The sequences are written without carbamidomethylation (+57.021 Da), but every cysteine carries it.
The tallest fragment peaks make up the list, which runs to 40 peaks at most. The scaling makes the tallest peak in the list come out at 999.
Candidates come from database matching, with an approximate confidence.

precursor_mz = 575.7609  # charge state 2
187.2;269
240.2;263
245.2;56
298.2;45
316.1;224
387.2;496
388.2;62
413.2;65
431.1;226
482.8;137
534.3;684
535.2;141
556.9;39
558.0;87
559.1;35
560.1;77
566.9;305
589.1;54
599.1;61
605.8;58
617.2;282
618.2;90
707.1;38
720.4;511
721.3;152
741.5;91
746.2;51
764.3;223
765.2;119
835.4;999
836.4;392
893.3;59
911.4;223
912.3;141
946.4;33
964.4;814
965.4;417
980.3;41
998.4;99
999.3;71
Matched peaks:
187.2: b2
240.2: y2
298.2: b3-H2O
316.1: b3
387.2: y3
388.2: y3 isotope
413.2: b4-H2O
431.1: b4
482.8: y7++
534.3: y4
535.2: y4 isotope
566.9: parent-H2O++
589.1: a5
599.1: b5-H2O
617.2: b5
618.2: b5 isotope
720.4: y5
721.3: y5 isotope
746.2: b6-H2O
764.3: b6
765.2: b6 isotope
835.4: y6
836.4: y6 isotope
893.3: b7-H2O
911.4: b7
912.3: b7 isotope
946.4: y7-H2O
964.4: y7
965.4: y7 isotope
980.3: b8-H2O
998.4: b8
999.3: b8 isotope
Top hit: DAEDWFFSK[Label:13C(6)]
Assignment confidence: almost certain
Also possible: none in contention
Elemental formula: C48[13C]6H69N11O17; Error: -0.1 ppm; Share of listed intensity explained: 94%; Order taken from the database: D1-A2

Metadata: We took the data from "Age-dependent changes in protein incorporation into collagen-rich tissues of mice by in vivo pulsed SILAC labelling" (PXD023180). Sample origin: Mus musculus. Proteolysis: trypsin. Frag. method: CID. The fragment scans are low resolution (about ±0.5 m/z).